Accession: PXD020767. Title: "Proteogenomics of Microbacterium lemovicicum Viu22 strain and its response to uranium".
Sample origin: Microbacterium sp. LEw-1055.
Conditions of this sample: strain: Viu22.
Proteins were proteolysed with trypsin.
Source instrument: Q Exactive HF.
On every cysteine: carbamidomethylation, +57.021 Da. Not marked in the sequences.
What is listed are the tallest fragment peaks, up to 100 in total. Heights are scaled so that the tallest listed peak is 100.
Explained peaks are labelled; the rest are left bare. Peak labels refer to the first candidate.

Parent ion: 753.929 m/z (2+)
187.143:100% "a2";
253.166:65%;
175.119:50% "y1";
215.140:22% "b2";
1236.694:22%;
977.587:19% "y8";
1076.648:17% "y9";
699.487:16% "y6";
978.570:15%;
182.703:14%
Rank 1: TLTDVYDKIGLLR
How sure: fairly confident, 90%
Modifications: none; Chemical formula: C68H115N17O21; Share of listed intensity explained: 66%; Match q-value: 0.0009